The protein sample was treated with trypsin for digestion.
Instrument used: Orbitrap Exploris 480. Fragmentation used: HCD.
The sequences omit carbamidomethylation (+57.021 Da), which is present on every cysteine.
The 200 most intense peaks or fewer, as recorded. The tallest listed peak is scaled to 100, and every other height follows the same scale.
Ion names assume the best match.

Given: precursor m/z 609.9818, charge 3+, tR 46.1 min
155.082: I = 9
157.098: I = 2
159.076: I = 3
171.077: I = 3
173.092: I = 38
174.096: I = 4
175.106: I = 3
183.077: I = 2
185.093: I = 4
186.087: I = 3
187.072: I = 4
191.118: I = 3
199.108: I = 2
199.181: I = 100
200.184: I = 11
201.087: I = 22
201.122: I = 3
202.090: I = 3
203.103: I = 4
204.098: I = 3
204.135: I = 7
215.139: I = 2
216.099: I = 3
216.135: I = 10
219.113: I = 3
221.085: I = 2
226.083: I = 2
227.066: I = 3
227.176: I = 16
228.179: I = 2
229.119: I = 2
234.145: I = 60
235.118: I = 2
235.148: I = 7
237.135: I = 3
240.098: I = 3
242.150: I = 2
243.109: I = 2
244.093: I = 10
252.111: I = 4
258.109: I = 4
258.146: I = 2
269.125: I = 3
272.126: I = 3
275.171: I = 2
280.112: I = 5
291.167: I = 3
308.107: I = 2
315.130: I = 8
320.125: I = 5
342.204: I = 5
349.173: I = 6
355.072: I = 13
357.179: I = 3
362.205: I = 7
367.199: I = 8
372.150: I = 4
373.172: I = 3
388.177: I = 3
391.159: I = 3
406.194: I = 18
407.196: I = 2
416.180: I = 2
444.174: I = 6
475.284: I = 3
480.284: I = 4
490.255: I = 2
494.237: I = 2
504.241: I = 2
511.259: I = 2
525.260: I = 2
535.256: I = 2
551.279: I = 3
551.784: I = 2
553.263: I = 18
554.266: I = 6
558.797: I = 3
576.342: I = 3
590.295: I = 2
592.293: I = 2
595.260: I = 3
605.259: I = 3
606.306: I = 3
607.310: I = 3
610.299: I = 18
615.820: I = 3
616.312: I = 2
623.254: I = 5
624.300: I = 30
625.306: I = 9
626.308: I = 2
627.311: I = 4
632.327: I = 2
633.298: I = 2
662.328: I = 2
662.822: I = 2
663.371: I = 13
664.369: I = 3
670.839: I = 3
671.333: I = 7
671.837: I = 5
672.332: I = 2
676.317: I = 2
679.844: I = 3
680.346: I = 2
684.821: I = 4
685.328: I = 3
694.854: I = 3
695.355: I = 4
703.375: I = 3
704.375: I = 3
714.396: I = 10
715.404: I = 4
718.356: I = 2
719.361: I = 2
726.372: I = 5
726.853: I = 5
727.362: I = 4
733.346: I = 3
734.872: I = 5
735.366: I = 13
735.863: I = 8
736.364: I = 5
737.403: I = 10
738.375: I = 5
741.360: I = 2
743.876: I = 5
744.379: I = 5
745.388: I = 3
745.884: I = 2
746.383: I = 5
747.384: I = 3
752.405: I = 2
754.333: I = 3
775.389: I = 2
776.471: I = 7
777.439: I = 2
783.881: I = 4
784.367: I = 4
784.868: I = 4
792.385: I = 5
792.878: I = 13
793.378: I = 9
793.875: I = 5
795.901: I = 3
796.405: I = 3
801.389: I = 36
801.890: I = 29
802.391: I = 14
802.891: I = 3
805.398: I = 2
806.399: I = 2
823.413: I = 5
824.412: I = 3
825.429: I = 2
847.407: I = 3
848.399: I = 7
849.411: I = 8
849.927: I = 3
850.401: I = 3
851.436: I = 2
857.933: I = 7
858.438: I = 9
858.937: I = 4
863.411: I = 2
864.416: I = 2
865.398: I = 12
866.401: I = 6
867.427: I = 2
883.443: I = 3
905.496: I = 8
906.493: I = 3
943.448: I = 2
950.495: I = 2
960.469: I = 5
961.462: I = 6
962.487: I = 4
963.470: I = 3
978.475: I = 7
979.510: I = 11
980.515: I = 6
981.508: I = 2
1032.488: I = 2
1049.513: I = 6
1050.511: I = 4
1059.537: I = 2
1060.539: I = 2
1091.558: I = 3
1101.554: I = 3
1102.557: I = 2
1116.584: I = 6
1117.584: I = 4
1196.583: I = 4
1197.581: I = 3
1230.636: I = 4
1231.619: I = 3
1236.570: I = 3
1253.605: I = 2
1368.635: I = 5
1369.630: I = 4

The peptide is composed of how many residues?
Residue count: 16.

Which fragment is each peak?
  191.118 internal AF-CO
  199.181 a2
  200.184 a2 M+1
  201.122 internal ID-CO
  216.099 internal DQ-CO
  216.135 y2-H2O
  219.113 internal AF
  227.176 b2
  228.179 b2 M+1
  229.119 internal ID
  234.145 y2
  235.148 y2 M+1
  243.109 internal QN
  244.093 internal DQ
  252.111 internal NH
  320.125 internal FGD
  342.204 b3
  349.173 y3
  357.179 internal IDQ
  372.150 internal DQQ
  391.159 internal AFGD
  406.194 y4
  407.196 y4 M+1
  535.256 y5-H2O
  553.263 y5
  554.266 y5 M+1
  558.797 y10(2+)
  615.820 y11(2+)
  624.300 y6
  625.306 y6 M+1
  626.308 y6 M+2
  670.839 y12-H2O(2+)
  671.333 y12-NH3(2+)
  671.837 y12-NH3(2+) M+1
  679.844 y12(2+)
  680.346 y12(2+) M+1
  734.872 y13-H2O(2+)
  735.366 y13-NH3(2+)
  735.863 y13-NH3(2+) M+1
  736.364 y13-NH3(2+) M+2
  743.876 y13(2+)
  744.379 y13(2+) M+1
  792.385 y14-H2O(2+)
  792.878 y14-NH3(2+)
  793.378 y14-NH3(2+) M+1
  793.875 y14-NH3(2+) M+2
  801.389 y14(2+)
  801.890 y14(2+) M+1
  802.391 y14(2+) M+2
  802.891 y14(2+) M+3
  857.933 y15(2+)
  858.438 y15(2+) M+1
  858.937 y15(2+) M+2
  963.470 b8
  1091.558 b9
  1116.584 y10
  1117.584 y10 M+1
  1230.636 y11

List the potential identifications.
LIDQQNHNKIAFGDSK
Reliability: 99%

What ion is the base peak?
Ion a2 is the peak at m/z 199.181: the first 2 residues (LI), charge 1+, minus CO.

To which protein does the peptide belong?
Low molecular mass lipoprotein PBMHP-6 (P09334), residues 122 to 137; it is shared, with other genes numbering 1.

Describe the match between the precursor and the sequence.
Compared with the calculated m/z (609.9831), the error amounts to -2.2 ppm.

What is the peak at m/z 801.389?
The ion y14(2+) accounts for m/z 801.389: the last 14 residues (DQQNHNKIAFGDSK), charge 2+.